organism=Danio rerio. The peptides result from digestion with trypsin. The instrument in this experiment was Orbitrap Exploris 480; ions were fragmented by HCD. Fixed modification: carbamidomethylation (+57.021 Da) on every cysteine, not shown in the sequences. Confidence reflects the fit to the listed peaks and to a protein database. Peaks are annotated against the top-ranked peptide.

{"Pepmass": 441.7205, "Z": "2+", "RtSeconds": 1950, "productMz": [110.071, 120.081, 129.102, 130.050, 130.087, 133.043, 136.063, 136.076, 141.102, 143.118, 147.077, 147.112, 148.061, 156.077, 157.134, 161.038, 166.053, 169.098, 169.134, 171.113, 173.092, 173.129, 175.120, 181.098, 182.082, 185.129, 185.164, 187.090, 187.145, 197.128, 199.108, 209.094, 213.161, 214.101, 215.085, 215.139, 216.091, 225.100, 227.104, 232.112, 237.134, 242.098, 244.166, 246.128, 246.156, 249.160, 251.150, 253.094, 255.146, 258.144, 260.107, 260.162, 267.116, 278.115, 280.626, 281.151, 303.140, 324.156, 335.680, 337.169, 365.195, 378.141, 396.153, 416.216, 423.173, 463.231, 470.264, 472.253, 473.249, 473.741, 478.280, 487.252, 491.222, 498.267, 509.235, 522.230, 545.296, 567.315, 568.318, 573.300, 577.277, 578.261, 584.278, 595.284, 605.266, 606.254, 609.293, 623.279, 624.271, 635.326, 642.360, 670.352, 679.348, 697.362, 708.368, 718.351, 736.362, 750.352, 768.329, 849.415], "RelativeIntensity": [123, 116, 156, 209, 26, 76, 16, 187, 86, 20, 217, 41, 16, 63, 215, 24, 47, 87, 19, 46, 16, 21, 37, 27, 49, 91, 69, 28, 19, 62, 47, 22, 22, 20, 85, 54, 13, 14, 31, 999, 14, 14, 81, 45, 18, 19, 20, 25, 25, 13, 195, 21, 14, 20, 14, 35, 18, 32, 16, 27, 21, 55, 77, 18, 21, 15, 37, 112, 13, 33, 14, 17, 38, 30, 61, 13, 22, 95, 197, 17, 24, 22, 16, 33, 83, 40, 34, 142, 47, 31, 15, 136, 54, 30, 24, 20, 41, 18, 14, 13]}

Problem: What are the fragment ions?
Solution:
imm(H)	110.07
y1-NH3	130.05
y1	147.08
y2	260.16
b5-H2O(2+)	303.14
b3-H2O	378.14
b3	396.15
y4-NH3	470.26
b4-H2O	491.22
b4	509.24
a5	595.28
b5-H2O	605.27
b5-NH3	606.25
b5	623.28
a6	708.37
b6-H2O	718.35
b6	736.36

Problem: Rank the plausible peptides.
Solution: EEHLNIQ 0.85

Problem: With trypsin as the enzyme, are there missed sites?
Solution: Count: 0.

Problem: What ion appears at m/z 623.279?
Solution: For m/z 623.279, the assignment is b5: the first 5 residues (EEHLN), charge 1+.

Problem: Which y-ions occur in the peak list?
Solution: y1 and y2.

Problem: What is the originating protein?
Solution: Fetuin B (fetub, E7FE90), residues 246 to 252.